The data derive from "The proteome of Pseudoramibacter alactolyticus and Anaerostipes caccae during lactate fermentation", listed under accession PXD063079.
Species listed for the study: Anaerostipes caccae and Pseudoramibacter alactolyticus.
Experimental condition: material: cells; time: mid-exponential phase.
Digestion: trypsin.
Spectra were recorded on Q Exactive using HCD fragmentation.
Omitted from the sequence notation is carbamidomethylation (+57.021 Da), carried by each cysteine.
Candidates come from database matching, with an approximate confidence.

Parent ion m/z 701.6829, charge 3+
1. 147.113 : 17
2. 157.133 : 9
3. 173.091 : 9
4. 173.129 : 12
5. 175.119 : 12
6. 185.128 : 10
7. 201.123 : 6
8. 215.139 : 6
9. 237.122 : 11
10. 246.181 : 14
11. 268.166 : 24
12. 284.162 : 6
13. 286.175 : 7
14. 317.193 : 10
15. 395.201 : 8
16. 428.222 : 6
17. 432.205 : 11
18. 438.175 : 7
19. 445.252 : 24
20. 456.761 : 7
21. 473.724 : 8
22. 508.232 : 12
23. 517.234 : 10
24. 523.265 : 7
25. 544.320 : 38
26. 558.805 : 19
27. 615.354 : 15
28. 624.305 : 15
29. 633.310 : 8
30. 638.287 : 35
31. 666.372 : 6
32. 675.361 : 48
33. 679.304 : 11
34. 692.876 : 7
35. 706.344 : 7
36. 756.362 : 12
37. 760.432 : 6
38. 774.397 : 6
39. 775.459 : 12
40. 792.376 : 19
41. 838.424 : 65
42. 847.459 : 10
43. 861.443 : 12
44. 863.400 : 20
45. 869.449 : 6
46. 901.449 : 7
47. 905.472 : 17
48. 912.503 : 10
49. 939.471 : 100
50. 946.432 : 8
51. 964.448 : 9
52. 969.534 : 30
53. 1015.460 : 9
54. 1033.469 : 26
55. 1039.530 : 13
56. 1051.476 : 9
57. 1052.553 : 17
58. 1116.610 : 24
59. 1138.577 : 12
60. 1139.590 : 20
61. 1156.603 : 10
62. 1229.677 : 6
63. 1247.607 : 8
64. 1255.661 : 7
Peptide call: SIGHQDPGATSITYMVQAAR
Assignment confidence: secure
Modified residues: none
Precursor error: +2.6 ppm
Intensity explained: 58%
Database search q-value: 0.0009
Annotated peaks:
| m/z | ion |
|---|---|
| 175.119 | y1 |
| 317.193 | y3 |
| 445.252 | y4 |
| 544.320 | y5 |
| 675.361 | y6 |
| 838.424 | y7 |
| 939.471 | y8 |
| 1052.553 | y9 |
| 1139.590 | y10 |
| 201.123 | b2 |
| 395.201 | b4 |
| 523.265 | b5 |
| 638.287 | b6 |
| 863.400 | b9 |
| 432.205 | b9^2 |
| 964.448 | b10 |
| 1051.476 | b11 |
| 633.310 | b13^2 |
| 428.222 | y4-17 |
| 946.432 | b10-18 |
| 473.724 | b10-18^2 |
| 1033.469 | b11-18 |
| 517.234 | b11-18^2 |
| 1247.607 | b13-18 |
| 624.305 | b13-18^2 |
| 173.129 | a2 |
| 173.091 | internal-AT |
| 215.139 | internal-IT |
| 438.175 | internal-GHQD |